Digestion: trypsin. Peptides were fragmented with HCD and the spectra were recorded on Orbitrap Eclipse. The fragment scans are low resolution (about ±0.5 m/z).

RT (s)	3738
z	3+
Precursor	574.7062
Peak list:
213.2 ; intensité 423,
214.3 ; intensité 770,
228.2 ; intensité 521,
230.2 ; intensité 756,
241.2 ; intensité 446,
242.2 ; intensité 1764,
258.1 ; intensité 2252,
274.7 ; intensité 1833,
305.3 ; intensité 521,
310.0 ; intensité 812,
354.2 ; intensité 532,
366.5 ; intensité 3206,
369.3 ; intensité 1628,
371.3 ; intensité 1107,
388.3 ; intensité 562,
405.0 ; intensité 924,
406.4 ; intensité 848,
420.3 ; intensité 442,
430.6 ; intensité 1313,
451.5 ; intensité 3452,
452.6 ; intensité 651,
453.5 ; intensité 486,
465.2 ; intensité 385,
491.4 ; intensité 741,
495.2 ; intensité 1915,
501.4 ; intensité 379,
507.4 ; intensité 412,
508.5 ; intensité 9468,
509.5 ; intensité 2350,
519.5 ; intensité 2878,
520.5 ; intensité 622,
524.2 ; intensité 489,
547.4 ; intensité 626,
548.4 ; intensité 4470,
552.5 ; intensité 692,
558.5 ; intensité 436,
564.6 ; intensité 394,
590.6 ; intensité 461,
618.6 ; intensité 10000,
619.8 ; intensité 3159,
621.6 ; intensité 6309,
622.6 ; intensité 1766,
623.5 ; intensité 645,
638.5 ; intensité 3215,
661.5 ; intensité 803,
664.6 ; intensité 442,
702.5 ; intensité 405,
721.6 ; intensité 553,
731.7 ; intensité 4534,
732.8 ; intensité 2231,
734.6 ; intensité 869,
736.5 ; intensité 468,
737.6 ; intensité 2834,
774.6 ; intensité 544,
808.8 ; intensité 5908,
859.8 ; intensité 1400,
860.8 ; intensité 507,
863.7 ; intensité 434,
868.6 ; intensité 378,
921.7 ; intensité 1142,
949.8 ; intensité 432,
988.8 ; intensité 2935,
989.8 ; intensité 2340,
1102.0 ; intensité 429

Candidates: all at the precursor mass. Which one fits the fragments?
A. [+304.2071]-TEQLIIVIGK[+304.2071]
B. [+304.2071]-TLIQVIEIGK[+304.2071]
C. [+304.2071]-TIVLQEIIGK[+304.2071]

Option C: [+304.2071]-TIVLQEIIGK[+304.2071].

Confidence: confident
Fragment assignments:
451.5 y1
508.5 y2
621.6 y3
734.6 y4
863.7 y5
406.4 b1
519.5 b2
618.6 b3
310.0 b3^2
731.7 b4
366.5 b4^2
859.8 b5
430.6 b5^2
988.8 b6
495.2 b6^2
501.4 b2-H2O
590.6 a3
452.6 y1+i
509.5 y2+i
520.5 b2+i
619.8 b3+i
622.6 y3+i
732.8 b4+i
860.8 b5+i
989.8 b6+i